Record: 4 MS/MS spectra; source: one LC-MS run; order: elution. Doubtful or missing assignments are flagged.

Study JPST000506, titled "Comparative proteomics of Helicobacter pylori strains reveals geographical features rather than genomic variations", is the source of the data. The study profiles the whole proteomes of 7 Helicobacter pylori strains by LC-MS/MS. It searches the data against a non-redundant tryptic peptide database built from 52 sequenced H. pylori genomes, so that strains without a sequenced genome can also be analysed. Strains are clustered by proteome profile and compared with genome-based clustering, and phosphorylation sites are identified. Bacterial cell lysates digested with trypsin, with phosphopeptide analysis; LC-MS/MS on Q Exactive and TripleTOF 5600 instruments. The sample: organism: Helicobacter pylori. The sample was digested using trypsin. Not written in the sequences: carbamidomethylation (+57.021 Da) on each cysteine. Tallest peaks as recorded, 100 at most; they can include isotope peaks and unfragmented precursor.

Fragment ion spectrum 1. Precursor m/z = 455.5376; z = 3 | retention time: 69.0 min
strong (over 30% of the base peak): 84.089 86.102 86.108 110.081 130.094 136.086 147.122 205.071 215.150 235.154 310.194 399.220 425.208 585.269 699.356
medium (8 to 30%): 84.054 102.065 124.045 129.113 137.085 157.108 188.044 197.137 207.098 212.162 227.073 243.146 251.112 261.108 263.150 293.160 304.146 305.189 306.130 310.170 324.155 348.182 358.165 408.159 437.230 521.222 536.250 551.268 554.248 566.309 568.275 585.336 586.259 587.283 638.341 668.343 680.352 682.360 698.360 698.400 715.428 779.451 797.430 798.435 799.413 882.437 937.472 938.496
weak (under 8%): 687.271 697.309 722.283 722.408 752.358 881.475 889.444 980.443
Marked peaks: 324.155 -> y3; 408.159 -> b3; 585.269 -> y6; 680.352 -> y7-H2O; 698.360 -> y7; 797.430 -> y8
Possible peptides:
- MEFCVLFGGASF (toss-up, 45%)

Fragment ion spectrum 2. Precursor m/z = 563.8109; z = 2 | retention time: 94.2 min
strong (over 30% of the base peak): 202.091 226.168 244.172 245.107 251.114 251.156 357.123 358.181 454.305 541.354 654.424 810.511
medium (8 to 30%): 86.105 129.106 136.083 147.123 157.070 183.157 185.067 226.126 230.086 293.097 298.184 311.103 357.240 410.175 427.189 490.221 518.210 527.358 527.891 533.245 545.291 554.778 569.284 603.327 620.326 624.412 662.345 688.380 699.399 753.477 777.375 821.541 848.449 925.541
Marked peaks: 454.305 -> y4; 654.424 -> y6; 810.511 -> y8; 925.541 -> y9
Possible peptides:
- SNDGVLSPLPK (very likely, 90%)
Explained intensity: 14%
Cleavages seen: 4 of 10
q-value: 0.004
Species: Helicobacter pylori
Order taken from the database: S1-N2, G4-V5, L6-S7, P8-K11

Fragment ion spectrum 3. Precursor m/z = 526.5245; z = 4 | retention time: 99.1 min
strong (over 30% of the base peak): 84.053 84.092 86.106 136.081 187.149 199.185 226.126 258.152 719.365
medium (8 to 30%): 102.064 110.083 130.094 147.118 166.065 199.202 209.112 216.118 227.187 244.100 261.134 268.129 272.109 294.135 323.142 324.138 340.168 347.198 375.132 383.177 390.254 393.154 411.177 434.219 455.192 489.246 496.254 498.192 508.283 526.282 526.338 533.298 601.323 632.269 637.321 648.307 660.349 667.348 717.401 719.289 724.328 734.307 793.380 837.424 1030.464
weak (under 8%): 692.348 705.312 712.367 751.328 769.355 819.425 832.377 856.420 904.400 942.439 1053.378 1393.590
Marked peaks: 347.198 -> y3; 434.219 -> y4; 533.298 -> y5; 648.307 -> y6; 692.348 -> b12^2; 712.367 -> b6-NH3; 719.365 -> y7; 856.420 -> y8; 942.439 -> b8-NH3; 1030.464 -> y10
Possible peptides:
- IIYPQNETISSHADVSAEK selected as M+1 (likely, 65%)

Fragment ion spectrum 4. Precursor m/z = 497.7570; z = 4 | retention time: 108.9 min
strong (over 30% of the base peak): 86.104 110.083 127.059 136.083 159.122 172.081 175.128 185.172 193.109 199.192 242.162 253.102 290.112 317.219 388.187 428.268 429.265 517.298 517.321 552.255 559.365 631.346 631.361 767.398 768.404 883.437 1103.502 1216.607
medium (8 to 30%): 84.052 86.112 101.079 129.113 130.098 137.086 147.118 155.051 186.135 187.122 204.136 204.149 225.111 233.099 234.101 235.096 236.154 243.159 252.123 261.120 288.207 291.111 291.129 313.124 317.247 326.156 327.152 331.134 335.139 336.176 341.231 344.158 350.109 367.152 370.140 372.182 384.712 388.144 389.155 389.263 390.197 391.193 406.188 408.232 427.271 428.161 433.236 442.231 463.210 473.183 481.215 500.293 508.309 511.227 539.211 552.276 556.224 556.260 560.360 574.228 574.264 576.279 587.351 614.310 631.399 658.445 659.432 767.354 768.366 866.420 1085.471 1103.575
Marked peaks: 129.113 -> imm(R); 288.207 -> y2; 384.712 -> y6^2; 442.231 -> y7^2; 552.255 -> y9^2; 631.346 -> y5; 768.404 -> y6; 866.420 -> y7-NH3; 883.437 -> y7; 1103.502 -> y9; 1216.607 -> y10
Possible peptides:
- SVDSQGVVIGYN(deam)HNQTLR (long shot, 35%)